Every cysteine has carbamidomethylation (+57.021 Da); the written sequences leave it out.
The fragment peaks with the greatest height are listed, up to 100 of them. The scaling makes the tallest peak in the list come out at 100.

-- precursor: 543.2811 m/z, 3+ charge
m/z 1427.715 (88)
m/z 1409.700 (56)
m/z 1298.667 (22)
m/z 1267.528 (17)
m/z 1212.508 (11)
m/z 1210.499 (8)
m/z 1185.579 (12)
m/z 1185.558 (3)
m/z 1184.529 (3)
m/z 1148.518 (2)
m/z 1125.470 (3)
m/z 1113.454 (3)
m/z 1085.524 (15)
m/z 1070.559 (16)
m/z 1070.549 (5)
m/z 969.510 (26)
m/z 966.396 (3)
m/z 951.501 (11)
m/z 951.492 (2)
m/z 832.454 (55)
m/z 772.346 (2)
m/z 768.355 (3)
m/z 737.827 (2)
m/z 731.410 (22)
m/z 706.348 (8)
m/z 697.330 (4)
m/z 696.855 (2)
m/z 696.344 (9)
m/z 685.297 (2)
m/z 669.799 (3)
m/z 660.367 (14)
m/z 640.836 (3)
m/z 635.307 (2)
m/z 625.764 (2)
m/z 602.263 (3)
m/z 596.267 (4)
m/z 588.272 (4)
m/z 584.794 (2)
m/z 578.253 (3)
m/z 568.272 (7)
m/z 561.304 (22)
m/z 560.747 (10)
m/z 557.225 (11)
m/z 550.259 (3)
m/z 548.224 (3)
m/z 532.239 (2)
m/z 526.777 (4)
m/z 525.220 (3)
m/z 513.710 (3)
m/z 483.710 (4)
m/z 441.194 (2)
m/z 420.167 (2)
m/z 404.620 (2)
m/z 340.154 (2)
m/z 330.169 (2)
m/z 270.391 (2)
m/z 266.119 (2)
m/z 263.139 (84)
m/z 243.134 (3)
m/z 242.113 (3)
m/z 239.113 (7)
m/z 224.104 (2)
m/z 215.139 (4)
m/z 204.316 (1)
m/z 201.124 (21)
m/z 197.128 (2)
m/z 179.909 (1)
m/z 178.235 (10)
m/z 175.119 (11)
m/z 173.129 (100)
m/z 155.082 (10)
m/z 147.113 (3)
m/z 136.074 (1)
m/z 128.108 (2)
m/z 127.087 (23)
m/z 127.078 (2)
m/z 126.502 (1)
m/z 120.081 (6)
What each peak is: y1 +R 175.119, y5 561.304, y6 +V 660.367, y7 +A 731.410, y8 +T 832.454, y9 +H 969.510, y10 +T 1070.559, y11 +D 1185.579, y12 +L 1298.667, y13 +E 1427.715, b2 +SI 201.124, b3 +E 330.169, y9-H2O 951.501, y10-H2O^2 526.777, y11-NH3^2 584.794, y12-H2O^2 640.836, y13-H2O 1409.700, a2 173.129, int. IE-CO 215.139, int. TH 239.113, int. IE 243.134
First choice: SIELDTHTAVGSLER [very high]
Molecular formula: C68H114N20O26; Theoretical neutral mass: 1626.8213 Da; Share of listed intensity explained: 60%; Bond coverage: 10 of 14; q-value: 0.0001; Taxon: Trichoplusia ni; Observed mass: 1626.821 Da; Residues whose order the peaks leave open: S1-I2, G11-E14

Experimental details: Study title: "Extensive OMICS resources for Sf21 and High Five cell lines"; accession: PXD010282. Organisms in this study: Spodoptera frugiperda and Trichoplusia ni. Conditions of this sample: strain: High Five; material: cells; extract: tryptic peptides, high pH reversed-phase prefractionated; method: MaxQuant Andromeda peak list, HCD FTMS. Peptides were generated by digestion with trypsin. Fragment m/z values are singly charged equivalents where a charge could be assigned, and as recorded otherwise.